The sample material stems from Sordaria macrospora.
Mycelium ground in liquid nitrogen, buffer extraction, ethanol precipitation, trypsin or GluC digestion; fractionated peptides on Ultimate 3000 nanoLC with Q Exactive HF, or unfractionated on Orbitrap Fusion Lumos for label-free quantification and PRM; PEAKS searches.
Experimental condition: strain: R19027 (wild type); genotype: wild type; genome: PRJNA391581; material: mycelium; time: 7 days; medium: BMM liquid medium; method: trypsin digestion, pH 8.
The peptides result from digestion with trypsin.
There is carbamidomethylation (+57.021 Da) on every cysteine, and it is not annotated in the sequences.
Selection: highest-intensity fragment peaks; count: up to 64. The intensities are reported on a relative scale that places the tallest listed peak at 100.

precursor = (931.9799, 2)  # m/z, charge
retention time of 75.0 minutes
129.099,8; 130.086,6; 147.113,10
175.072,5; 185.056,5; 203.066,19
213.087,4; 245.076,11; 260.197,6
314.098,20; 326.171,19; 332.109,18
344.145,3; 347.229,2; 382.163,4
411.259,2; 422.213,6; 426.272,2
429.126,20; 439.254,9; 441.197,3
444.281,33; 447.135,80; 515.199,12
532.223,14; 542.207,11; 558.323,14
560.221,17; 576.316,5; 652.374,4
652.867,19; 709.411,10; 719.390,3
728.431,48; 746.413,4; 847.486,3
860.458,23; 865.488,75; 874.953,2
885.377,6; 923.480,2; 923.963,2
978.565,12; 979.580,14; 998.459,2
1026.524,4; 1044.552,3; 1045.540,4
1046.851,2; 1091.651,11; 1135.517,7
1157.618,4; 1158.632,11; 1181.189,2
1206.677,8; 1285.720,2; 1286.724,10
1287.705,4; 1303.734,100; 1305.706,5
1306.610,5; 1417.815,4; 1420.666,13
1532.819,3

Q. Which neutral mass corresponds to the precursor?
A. Taking the proton mass 1.00728 off the m/z and then multiplying by 2 gives 1861.945 Da.

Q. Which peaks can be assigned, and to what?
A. y1 (147.11), y2 (260.20), y3 (347.23), y4 (444.28), y5 (558.32), y7 (728.43), y8 (865.49), y9 (978.57), y10 (1091.65), y11 (1206.68), y12 (1303.73), y12^2+ (652.37), b2 (203.07), b3 (332.11), b4 (447.14), b5 (560.22), b8 (885.38), b9 (998.46), b10 (1135.52), y1-17 (130.09), y4-18 (426.27), y8-18 (847.49), y12-18 (1285.72), y12-17 (1286.72), b2-18 (185.06), b3-18 (314.10), b4-18 (429.13), b5-18 (542.21), a2 (175.07), a5 (532.22), int(PD) (213.09), int(ED) (245.08), int(DLP) (326.17), int(HGLN) (422.21), int(LPDL) (439.25), int(DLPD) (441.20), int(PDLIH) (576.32)

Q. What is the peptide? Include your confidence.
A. DSEDLPDLIHGLNPSLK
Confidence: confident, 99%